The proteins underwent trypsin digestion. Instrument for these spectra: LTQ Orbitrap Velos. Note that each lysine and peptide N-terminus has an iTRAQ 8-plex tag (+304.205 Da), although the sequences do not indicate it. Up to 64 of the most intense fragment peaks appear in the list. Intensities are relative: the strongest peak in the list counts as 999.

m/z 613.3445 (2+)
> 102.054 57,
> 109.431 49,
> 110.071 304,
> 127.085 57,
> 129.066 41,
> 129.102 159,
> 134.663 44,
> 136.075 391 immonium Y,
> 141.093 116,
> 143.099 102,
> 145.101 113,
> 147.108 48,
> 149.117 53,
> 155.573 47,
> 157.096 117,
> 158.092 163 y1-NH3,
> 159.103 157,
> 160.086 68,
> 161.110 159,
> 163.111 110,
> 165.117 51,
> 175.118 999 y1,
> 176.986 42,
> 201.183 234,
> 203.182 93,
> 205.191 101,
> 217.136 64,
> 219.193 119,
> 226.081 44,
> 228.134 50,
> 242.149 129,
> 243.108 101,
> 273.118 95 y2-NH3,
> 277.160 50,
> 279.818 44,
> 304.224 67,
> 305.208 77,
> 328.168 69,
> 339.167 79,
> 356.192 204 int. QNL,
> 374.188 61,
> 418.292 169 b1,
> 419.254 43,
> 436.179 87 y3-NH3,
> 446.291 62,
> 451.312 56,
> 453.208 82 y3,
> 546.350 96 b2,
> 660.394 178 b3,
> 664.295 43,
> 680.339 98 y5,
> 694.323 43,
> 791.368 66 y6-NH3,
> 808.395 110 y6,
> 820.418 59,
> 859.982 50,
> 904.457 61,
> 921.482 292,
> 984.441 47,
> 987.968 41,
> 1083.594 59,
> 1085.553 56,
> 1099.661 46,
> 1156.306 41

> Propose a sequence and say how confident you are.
{"LQNLYDR": 0.90}

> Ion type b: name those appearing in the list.
b1, b2 and b3.